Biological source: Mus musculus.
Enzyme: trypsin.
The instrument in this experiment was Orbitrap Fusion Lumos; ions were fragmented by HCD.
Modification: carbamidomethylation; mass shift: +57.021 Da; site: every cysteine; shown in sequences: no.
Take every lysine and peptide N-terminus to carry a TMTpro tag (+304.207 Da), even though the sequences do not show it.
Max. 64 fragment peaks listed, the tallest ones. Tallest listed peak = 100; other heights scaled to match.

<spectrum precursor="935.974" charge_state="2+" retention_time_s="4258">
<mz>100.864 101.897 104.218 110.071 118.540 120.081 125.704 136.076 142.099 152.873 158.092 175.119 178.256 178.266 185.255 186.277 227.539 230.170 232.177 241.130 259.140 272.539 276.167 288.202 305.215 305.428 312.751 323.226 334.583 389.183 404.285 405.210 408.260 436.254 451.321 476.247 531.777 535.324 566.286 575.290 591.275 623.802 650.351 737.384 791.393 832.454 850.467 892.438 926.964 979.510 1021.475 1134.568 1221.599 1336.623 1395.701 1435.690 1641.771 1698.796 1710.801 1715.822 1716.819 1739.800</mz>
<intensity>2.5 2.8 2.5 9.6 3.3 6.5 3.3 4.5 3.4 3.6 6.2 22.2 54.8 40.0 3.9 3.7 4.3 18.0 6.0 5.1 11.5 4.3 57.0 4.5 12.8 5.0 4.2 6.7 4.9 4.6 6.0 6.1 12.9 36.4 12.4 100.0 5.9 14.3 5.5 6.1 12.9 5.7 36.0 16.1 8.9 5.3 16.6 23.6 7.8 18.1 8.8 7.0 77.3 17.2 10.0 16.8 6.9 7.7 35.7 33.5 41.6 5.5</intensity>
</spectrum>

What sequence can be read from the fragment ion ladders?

The neutral mass calculated from the precursor m/z 935.974 and charge 2+ is 1869.933 Da.

In the y series, reading runs from the C-terminus and begins at water plus a proton (19.018):
y1 175.119: +156.101 = R
y2 276.167: +101.048 = T
y3 405.210: +129.043 = E
y4 476.247: +71.037 = A
y5 591.275: +115.028 = D
y7 791.393: +200.118 = a gap that fits L/I + S, or T + V (order open)
y8 892.438: +101.045 = T
y9 1021.475: +129.037 = perhaps E
y10 1134.568: +113.093 = L/I
y11 1221.599: +87.031 = S
y12 1336.623: +115.024 = D
y13 1435.690: +99.067 = V
MH+ exceeds the last y ion by 435.25, corresponding to M with the terminal +304.21

b ladder, starting at 1.007 for a proton, read from the N-terminus:
b1 436.254: +435.247 = M with the terminal +304.21
b2 535.324: +99.070 = V
b3 650.351: +115.027 = D
b4 737.384: +87.033 = S
b5 850.467: +113.083 = L/I
b6 979.510: +129.043 = perhaps E
b? 1395.701: +416.191 = unidentified residues

Partial sequence: MVDSL[129.043 Da]T[200.118 Da]DAETR. Each L may be isoleucine.

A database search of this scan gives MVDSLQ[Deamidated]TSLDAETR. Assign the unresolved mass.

Q[Deamidated] accounts for the 129.043 gap (calc. 129.043).
SL accounts for the 200.118 gap (calc. 200.116).
The peptide's calculated mass is 1869.931 Da.

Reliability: 99%
Fragment matches: {"476.247": "y4", "1221.599": "y11", "276.167": "y2", "436.254": "b1", "650.351": "b3", "892.438": "y8", "175.119": "y1", "979.510": "b6", "1336.623": "y12", "1435.690": "y13", "850.467": "b5", "737.384": "b4", "535.324": "b2", "408.260": "a1", "591.275": "y5", "305.215": "whole tag", "259.140": "y2-17", "1395.701": "b10", "791.393": "y7", "1021.475": "y9", "926.964": "prec-18^2", "1134.568": "y10", "158.092": "y1-17", "405.210": "y3", "832.454": "b5-18"}